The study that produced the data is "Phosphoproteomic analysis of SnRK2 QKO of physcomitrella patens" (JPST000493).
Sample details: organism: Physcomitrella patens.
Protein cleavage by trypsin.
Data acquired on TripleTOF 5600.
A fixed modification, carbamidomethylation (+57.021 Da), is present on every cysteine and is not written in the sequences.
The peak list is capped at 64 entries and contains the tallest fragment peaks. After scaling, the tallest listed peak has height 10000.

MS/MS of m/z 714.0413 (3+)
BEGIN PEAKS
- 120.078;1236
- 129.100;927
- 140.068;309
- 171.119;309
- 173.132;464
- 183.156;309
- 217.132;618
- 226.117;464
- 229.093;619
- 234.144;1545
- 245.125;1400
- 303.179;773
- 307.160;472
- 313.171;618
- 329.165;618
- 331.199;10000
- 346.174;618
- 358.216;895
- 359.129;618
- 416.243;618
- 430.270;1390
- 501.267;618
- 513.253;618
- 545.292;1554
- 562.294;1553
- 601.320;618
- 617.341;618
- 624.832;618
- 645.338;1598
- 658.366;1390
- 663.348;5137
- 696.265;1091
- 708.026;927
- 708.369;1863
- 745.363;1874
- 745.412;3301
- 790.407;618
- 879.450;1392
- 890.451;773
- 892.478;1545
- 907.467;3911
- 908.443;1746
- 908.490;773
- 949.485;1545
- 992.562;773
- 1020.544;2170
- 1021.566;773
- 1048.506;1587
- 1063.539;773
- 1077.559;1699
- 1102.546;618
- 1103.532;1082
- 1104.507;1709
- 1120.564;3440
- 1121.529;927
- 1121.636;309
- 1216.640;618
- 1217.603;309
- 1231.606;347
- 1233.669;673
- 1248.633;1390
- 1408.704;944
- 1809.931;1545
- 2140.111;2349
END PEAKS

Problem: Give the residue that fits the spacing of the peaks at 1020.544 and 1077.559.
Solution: The gap is 57.015, which matches glycine (G), residue mass 57.021.

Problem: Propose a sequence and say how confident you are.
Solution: KQTGFTPFIGNGFSLDVPSK
Conf.: confident

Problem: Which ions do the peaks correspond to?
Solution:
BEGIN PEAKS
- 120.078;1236 b2-H2O++
- 129.100;927 y1-H2O
- 140.068;309 ?
- 171.119;309 ?
- 173.132;464 ?
- 183.156;309 ?
- 217.132;618 ?
- 226.117;464 ?
- 229.093;619 int GNG
- 234.144;1545 y2
- 245.125;1400 ?
- 303.179;773 ?
- 307.160;472 ?
- 313.171;618 ?
- 329.165;618 ?
- 331.199;10000 y3
- 346.174;618 int FTP
- 358.216;895 ?
- 359.129;618 ?
- 416.243;618 ?
- 430.270;1390 y4
- 501.267;618 ?
- 513.253;618 ?
- 545.292;1554 y5
- 562.294;1553 b5
- 601.320;618 ?
- 617.341;618 ?
- 624.832;618 b12++
- 645.338;1598 b6-H2O
- 658.366;1390 y6
- 663.348;5137 b6
- 696.265;1091 ?
- 708.026;927 prec-H2O+++
- 708.369;1863 prec-NH3+++
- 745.363;1874 ?
- 745.412;3301 y7
- 790.407;618 ?
- 879.450;1392 ?
- 890.451;773 b8-NH3
- 892.478;1545 y8
- 907.467;3911 b8
- 908.443;1746 ?
- 908.490;773 ?
- 949.485;1545 y9
- 992.562;773 a9
- 1020.544;2170 b9
- 1021.566;773 ?
- 1048.506;1587 ?
- 1063.539;773 y10
- 1077.559;1699 b10
- 1102.546;618 y11-H2O
- 1103.532;1082 y11-NH3
- 1104.507;1709 ?
- 1120.564;3440 y11
- 1121.529;927 ?
- 1121.636;309 ?
- 1216.640;618 y12-NH3
- 1217.603;309 ?
- 1231.606;347 b12-NH3
- 1233.669;673 y12
- 1248.633;1390 b12
- 1408.704;944 ?
- 1809.931;1545 b17
- 2140.111;2349 prec
END PEAKS

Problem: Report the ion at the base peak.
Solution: The peak at m/z 331.199 is assigned to y3, which represents the last 3 residues (PSK), charge 1+.

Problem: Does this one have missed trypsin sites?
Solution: The count is 1, after K1.

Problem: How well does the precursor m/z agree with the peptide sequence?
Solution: Compared with the calculated m/z (714.0406), the error amounts to +0.9 ppm.

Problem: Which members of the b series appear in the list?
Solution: b5, b6, b8, b9, b10, b12 and b17.